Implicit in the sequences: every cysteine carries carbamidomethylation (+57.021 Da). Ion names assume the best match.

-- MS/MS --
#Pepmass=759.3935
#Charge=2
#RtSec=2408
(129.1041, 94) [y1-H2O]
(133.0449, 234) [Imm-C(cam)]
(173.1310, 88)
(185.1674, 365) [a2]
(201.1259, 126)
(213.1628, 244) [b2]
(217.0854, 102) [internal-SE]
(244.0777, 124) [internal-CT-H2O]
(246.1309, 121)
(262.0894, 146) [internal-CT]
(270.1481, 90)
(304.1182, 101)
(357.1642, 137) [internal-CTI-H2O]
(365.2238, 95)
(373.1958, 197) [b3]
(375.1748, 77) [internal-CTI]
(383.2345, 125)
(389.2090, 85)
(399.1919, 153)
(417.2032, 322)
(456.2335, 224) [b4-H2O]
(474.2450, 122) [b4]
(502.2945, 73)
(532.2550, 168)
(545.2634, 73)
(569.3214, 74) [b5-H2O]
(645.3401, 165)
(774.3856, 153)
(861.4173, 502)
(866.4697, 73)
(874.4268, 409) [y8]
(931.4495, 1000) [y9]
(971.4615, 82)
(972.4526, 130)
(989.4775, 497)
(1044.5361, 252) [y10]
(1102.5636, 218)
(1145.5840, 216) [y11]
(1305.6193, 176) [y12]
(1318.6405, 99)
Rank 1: IVCTIGPASES[+27.9949]VEK (prob. 20%); or IVCTIGPAS[+27.9949]ESVEK (prob. 20%); or another sequence or form (prob. 60%)
Too few site-determining ions to place the modification firmly.
Observed mass: 1516.772 Da

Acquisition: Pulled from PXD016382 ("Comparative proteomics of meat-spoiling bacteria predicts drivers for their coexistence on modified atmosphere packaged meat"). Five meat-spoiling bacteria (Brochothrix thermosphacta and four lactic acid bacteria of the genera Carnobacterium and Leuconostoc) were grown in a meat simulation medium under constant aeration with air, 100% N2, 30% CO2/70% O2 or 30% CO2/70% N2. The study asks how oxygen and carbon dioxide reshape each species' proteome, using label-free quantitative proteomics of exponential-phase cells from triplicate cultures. Sample details: material: bacterial cells; medium: meat simulation medium; time: exponential growth phase. Proteins were subjected to digestion with trypsin. Spectra from Q Exactive HF-X, fragmentation method HCD.